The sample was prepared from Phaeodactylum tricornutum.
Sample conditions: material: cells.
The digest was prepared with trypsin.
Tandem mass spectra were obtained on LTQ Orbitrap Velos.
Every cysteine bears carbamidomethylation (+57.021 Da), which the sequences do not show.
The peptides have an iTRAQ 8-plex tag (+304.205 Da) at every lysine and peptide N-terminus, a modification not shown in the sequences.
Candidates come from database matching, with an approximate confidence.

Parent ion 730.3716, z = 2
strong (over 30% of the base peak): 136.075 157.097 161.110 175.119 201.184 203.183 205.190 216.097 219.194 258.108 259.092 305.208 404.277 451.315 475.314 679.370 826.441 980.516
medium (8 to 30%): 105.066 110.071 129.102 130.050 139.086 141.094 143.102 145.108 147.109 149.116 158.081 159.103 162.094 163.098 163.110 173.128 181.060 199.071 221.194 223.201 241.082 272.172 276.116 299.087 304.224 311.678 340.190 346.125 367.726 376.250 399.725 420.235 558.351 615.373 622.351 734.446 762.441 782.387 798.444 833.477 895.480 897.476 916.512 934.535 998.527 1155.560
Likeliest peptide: VAM[Oxidation]GFATVSQE, 0.99
Formula: C56[13C]7H102N15[15N]O21S
Theoretical neutral mass: 1458.7331 Da
Share of listed intensity explained: 36%
Cleavages seen: 8 of 10
From protein: tryptophan--tRNA ligase (PTTT1_LOCUS19520, A0A8J9X460)
Precursor neutral mass: 1458.729 Da
Residues the ladder does not order: V8-S9, Q10-E11
Fragment annotation: y2 = 276.116, b1 = 404.277, b2 = 475.314, b3 = 622.351, b4 = 679.370, b5 = 826.441, b6 = 897.476, b7 = 998.527, y1-H2O = 130.050, y2-H2O = 258.108, y2-NH3 = 259.092, y3-NH3 = 346.125, b3-CH4SO = 558.351, b4-CH4SO = 615.373, b5-CH4SO = 762.441, b6-CH4SO = 833.477, b7-H2O = 980.516, a5 = 798.444, intact tag = 305.208